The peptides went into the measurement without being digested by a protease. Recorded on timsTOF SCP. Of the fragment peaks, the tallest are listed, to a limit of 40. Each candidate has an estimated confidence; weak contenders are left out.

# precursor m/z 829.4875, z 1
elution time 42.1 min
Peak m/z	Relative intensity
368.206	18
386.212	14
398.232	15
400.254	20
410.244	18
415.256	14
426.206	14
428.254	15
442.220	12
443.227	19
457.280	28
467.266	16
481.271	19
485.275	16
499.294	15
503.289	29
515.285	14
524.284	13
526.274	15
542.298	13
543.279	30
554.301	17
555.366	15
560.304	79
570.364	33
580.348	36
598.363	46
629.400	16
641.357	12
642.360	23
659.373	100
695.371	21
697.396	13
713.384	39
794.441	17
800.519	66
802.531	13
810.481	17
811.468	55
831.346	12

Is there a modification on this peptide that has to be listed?
None to report.

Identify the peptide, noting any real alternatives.
AVVGTGLNV
Probability correct: 0.85
Other candidates: GLVNTLVN, probability 0.15

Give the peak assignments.
503.289 y5, 560.304 y6, 659.373 y7, 428.254 b5, 485.275 b6, 598.363 b7, 542.298 y6-18, 543.279 y6-17, 641.357 y7-18, 642.360 y7-17, 410.244 b5-18, 467.266 b6-18, 580.348 b7-18, 695.371 b8-17, 400.254 a5, 457.280 a6, 570.364 a7, 811.468 precursor-18, 386.212 TGLN internal

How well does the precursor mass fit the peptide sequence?
The error is +11.7 ppm relative to the theoretical m/z of 829.4778.

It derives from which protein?
Lipase member H (LIPH, Q8WWY8), residues 33 to 41.

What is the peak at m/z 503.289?
The peak at m/z 503.289 is assigned to y5, which represents the last 5 residues (TGLNV), charge 1+.